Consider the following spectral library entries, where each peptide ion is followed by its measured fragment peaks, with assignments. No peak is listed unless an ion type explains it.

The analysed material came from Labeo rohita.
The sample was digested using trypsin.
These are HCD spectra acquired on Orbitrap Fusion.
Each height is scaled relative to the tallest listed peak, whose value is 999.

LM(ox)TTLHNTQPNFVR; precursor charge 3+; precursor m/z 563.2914
110.070(210) (H immonium)
120.080(55) (F immonium)
175.118(116) (y1)
197.127(51) (b2-CH4SO)
252.108(65) (internal HN)
261.125(128) (b2)
316.677(102) (y5^2)
421.253(52) (y3)
453.243(60) (internal TTLH)
535.295(91) (y4)
548.270(78) (y9-NH3^2)
556.781(184) (y9^2)
615.320(53) (y5-NH3)
632.347(999) (y5)
705.360(56) (y12-H2O^2)
705.859(104) (y12-NH3^2)
714.367(252) (y12^2)
743.380(62) (y6-NH3)
755.887(78) (y13-CH4SO^2)
760.404(136) (y6)
779.378(107) (y13-NH3^2)
787.888(132) (y13^2)
861.451(214) (y7)
958.471(68) (y8-NH3)
975.492(322) (y8)
1112.550(155) (y9)
Confidence: near certain, 99%